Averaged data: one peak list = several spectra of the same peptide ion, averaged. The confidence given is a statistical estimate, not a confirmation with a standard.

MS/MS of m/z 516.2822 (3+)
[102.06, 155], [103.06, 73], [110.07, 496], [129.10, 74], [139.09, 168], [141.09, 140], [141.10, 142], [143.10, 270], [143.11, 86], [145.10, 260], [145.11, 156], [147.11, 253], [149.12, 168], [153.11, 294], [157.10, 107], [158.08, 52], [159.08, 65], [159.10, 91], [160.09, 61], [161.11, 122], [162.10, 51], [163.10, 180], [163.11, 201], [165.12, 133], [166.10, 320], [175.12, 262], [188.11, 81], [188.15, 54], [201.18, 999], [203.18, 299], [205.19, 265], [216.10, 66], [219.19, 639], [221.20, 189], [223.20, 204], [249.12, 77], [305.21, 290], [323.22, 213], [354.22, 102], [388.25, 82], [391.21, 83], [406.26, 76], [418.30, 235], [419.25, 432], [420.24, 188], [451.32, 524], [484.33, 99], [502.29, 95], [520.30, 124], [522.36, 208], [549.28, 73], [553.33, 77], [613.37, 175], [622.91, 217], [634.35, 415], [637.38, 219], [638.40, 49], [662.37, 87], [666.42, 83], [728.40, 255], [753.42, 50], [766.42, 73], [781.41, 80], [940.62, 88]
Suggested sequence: [+304.2054]-NTNFEDAK[+304.2054]
Conf.: 99%
Calculated monoisotopic mass: 1545.8248 Da
Intensity explained: 23%
Backbone bonds with an ion: 7 of 7
Source protein: Phosphoenolpyruvate-protein phosphotransferase (ptsI, P08839)
Organism: Escherichia coli
Order not shown by the fragments: none
Assignments: 451.32 [y1] | 522.36 [y2] | 637.38 [y3] | 766.42 [y4] | 419.25 [b1] | 520.30 [b2] | 634.35 [b3] | 781.41 [b4] | 502.29 [b2-H2O] | 753.42 [a4] | 102.06 [E immonium] | 305.21 [tag ion] | 638.40 [y3 isotope]

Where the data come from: Source organism: Escherichia coli. Fragmentation technique: HCD.